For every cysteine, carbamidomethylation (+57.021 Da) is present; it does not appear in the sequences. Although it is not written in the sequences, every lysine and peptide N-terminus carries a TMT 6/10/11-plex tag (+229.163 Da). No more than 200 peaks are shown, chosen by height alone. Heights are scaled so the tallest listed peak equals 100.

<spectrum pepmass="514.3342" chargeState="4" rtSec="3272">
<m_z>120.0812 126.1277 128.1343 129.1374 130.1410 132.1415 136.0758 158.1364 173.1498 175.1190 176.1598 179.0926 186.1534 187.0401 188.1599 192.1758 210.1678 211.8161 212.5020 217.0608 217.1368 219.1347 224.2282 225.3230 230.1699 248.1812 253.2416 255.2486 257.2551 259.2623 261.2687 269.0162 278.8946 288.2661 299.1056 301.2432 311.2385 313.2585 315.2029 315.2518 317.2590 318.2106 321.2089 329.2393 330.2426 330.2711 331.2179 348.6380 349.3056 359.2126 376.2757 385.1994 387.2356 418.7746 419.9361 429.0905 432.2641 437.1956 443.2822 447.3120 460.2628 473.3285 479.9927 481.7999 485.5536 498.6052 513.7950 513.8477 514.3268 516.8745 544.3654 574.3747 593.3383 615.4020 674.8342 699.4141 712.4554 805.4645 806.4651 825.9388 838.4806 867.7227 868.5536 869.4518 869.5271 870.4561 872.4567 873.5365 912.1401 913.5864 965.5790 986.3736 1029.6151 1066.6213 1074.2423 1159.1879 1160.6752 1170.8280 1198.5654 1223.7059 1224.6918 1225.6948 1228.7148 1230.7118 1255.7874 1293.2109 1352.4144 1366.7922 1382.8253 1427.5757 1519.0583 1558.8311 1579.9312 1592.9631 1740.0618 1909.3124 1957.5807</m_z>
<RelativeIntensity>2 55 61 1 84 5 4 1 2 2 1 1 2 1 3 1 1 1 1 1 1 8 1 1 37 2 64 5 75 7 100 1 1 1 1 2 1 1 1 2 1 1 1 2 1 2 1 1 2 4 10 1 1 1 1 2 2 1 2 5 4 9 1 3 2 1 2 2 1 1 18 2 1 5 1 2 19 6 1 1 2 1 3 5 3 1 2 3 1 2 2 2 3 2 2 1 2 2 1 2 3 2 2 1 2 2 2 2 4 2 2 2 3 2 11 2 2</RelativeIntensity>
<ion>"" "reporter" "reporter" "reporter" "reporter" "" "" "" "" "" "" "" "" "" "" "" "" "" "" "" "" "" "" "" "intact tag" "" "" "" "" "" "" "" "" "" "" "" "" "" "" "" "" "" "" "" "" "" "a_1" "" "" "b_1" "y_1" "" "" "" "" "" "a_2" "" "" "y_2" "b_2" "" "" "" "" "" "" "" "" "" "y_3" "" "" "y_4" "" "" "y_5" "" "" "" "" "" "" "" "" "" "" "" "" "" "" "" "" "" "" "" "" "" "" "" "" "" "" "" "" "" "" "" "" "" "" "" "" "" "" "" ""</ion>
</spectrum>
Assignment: ETPAKKPAPAK
How sure: 0.90
Formula: C83[13C]16H168N18[15N]4O23
Calculated mass: 2053.3071 Da
Precursor error: +0.3 ppm
Intensity explained: 40%
Protein match: Protein DEK (MGAL_10B037649, A0A8B6DCF7)
Residues: 367-377
Protein's organism: Mytilus galloprovincialis
Measured neutral mass: 2053.308 Da
Order not fixed by the main ion series: P3-K6

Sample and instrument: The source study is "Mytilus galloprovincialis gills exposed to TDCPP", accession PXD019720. The sample was sourced from Mytilus galloprovincialis. Experimental condition: run type: fraction series; material: gills; mixed conditions: control, solvent control (acetone) and TDCPP 10 µg/L at 7 and 28 days; extract: high pH reversed-phase peptide fraction; fraction: fraction 7. The digesting enzyme was trypsin. The peptides were measured on LTQ Orbitrap Elite.